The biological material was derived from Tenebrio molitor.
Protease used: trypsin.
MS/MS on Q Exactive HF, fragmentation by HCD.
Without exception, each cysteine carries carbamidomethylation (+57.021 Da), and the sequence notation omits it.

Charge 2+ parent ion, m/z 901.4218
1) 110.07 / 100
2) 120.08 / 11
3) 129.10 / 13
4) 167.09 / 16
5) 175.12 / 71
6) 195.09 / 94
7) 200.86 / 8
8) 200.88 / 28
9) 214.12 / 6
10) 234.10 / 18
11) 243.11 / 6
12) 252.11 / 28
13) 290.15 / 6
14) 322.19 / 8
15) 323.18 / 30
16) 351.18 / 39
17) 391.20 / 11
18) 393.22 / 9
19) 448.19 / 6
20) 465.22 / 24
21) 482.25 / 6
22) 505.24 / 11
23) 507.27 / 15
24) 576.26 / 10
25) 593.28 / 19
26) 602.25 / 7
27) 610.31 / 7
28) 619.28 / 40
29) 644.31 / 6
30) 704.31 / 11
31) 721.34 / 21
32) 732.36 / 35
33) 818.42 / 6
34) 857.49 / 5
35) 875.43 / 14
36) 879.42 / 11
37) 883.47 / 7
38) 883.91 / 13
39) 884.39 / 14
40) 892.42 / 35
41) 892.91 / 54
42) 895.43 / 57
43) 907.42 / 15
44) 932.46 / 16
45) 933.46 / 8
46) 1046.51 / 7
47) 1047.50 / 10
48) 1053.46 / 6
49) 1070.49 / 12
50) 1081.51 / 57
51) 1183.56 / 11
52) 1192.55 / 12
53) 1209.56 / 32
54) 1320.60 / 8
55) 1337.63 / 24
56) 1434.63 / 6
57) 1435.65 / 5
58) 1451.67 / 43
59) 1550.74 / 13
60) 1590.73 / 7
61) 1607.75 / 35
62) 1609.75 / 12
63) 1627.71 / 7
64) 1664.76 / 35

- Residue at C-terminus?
  Arginine, written R.

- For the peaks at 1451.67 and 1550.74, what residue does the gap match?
  Subtraction gives 99.07, which matches the residue mass of valine (V) (99.07).

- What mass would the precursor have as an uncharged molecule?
  Mass (neutral) 1800.829 Da, computed as (m/z − 1.00728) × 2.

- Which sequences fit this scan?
  HGGVNQQWYINNTDR
Match confidence: 0.99
Not ruled out: -

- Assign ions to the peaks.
  110.07 → immonium H
167.09 → a2
175.12 → y1
195.09 → b2
214.12 → int VN
234.10 → b3-H2O
243.11 → int NQ
252.11 → b3
290.15 → y2
323.18 → a4
351.18 → b4
391.20 → y3
448.19 → b5-NH3
465.22 → b5
505.24 → y4
576.26 → b6-NH3
593.28 → b6
602.25 → y5-NH3
619.28 → y5
704.31 → b7-NH3
721.34 → b7
732.36 → y6
879.42 → a8
892.42 → precursor-H2O++
892.91 → precursor-NH3++
895.43 → y7
907.42 → b8
1053.46 → b9-NH3
1070.49 → b9
1081.51 → y8
1183.56 → b10
1192.55 → y9-NH3
1209.56 → y9
1320.60 → y10-NH3
1337.63 → y10
1434.63 → y11-NH3
1451.67 → y11
1550.74 → y12
1590.73 → y13-NH3
1607.75 → y13
1627.71 → b14
1664.76 → y14

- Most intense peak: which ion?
  The peak at m/z 110.07 is assigned to immonium H, which represents the immonium ion of histidine.

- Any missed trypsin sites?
  No.

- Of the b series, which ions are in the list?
  b2, b3, b4, b5, b6, b7, b8, b9, b10 and b14.

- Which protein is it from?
  Ricin B lectin domain-containing protein (GEV33_010580, A0A8J6HCD2), residues 265 to 279.